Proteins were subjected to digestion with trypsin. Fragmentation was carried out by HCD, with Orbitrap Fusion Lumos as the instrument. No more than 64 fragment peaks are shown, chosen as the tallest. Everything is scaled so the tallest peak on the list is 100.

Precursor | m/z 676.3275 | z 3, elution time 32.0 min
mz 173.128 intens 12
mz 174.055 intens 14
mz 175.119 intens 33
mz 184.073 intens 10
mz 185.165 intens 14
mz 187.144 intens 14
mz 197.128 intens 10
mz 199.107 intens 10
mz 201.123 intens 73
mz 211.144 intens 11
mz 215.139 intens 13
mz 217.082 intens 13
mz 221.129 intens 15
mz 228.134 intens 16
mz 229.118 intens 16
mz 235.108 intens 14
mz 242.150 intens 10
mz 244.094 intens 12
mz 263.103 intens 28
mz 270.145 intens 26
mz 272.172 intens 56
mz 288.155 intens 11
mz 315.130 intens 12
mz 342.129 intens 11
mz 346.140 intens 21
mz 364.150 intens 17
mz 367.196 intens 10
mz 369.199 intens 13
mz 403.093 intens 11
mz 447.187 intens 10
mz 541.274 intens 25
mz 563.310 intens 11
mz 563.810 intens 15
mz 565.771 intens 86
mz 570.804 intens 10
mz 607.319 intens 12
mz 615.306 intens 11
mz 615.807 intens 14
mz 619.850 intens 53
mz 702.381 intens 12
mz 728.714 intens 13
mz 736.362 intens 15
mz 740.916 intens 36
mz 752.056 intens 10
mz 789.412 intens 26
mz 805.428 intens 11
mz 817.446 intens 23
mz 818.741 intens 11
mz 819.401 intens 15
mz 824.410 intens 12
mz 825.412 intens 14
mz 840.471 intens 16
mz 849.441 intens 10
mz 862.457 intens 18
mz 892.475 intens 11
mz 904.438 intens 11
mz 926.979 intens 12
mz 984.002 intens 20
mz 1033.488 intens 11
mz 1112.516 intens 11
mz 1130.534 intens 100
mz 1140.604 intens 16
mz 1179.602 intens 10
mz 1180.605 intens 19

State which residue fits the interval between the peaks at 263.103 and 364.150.
Subtraction gives 101.047, which matches the residue mass of threonine (T) (101.048).

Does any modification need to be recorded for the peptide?
No reportable modification.

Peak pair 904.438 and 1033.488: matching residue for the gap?
gap=129.050; residue=glutamate (E); residue mass=129.043

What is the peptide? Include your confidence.
FDTFSSLVPEDSPHVGHR
Match confidence: 0.99

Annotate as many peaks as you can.
175.119 [y1]; 235.108 [a2]; 263.103 [b2]; 270.145 [internal SSL-H2O]; 288.155 [internal SSL]; 342.129 [internal PED]; 346.140 [b3-H2O]; 364.150 [b3]; 369.199 [y3]; 565.771 [y10^2]; 615.306 [y11^2]; 615.807 [y11^2 isotope]; 702.381 [y6]; 789.412 [y7]; 904.438 [y8]; 1033.488 [y9]; 1112.516 [y10-H2O]; 1130.534 [y10]

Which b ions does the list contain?
b2 and b3.

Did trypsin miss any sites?
Zero.

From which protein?
Uncharacterized protein KIAA1671 (KIAA1671, Q9BY89), residues 958 to 975.

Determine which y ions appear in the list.
y1, y3, y6, y7, y8, y9, y10 and y11.